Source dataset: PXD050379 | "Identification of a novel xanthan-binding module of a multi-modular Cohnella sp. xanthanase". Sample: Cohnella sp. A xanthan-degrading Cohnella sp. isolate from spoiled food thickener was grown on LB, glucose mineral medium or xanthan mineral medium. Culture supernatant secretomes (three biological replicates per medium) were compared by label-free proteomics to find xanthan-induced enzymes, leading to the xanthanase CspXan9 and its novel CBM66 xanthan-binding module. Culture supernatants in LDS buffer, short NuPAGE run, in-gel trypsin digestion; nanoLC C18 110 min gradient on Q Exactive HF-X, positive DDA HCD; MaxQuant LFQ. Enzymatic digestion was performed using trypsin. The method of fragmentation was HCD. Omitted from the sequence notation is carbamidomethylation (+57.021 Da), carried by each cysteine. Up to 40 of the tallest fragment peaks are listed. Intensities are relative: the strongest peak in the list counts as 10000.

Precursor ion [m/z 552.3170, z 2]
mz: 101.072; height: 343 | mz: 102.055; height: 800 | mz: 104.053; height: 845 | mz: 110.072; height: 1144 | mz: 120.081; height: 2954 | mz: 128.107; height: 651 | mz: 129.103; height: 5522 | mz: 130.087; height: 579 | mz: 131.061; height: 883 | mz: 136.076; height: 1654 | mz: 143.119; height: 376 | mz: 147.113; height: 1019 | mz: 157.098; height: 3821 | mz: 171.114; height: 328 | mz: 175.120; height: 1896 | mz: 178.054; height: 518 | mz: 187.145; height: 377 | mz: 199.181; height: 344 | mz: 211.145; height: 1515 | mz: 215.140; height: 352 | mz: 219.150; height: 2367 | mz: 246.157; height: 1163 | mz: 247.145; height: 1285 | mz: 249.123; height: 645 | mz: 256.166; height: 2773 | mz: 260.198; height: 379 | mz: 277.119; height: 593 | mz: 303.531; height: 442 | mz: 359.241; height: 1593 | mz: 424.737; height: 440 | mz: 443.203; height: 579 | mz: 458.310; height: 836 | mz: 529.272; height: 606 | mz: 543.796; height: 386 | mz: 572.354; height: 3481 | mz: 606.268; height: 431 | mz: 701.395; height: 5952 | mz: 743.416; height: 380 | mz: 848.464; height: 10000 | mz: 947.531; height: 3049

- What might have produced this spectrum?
  GVVFEQVVAR
Match confidence: very strong

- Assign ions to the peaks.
  y1 = 175.120, y2 = 246.157, y5 = 572.354, y6 = 701.395, y7 = 848.464, y7++ = 424.737, y8 = 947.531, b2 = 157.098, b3 = 256.166, a2 = 129.103, VA-CO internal = 143.119, VA internal = 171.114, VF-CO internal = 219.150, VF internal = 247.145, FE-CO internal = 249.123, FE internal = 277.119, imm. Q = 101.072, imm. E = 102.055, imm. F = 120.081

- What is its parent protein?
  Phosphate propanoyltransferase (DFP98_103335, A0A3D9KJL8, Cohnella phaseoli), residues 176 to 185.

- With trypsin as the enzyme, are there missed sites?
  None were missed.

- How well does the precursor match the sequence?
  With a calculated m/z of 552.3140, the error comes to +5.4 ppm.